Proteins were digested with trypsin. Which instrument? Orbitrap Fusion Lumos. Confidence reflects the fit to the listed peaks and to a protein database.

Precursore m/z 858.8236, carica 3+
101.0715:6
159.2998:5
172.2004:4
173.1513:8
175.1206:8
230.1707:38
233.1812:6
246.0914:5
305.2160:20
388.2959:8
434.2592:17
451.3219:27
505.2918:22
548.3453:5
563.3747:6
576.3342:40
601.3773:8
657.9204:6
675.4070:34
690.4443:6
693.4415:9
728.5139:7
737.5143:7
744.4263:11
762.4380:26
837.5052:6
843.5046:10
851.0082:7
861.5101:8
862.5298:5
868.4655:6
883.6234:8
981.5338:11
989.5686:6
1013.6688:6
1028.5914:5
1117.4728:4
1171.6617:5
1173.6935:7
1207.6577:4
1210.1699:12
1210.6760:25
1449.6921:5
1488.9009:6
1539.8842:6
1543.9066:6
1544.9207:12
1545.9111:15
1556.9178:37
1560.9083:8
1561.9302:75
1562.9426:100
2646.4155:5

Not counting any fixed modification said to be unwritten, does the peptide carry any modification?
Yes, this peptide carries a TMTpro tag on the N-terminus, a TMTpro tag on K14 and a TMTpro tag on K15.

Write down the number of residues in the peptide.
15 amino acid residues.

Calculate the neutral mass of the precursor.
Take the m/z, subtract 1.00728, multiply what remains by 3, and you get 2573.449 Da.

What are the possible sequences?
(tmtpro)-EAAVSVQEESDLEK(tmtpro)K(tmtpro)
Certainty: confident, 99%

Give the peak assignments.
101.0715  imm Q
305.2160  whole tag
434.2592  b1
451.3219  y1
505.2918  b2
548.3453  a3
563.3747  y4++
576.3342  b3
675.4070  b4
744.4263  b5-H2O
762.4380  b5
843.5046  b6-H2O
861.5101  b6
883.6234  y2
989.5686  b7
1449.6921  b11

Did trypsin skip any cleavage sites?
Uncut after K14; total 1.

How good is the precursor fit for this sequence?
Since the calculated m/z is 858.8196, the error works out to +4.6 ppm.

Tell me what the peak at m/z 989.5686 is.
m/z 989.5686 = b7; the first 7 residues (EAAVSVQ), charge 1+.

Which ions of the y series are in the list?
y1, y2 and y4.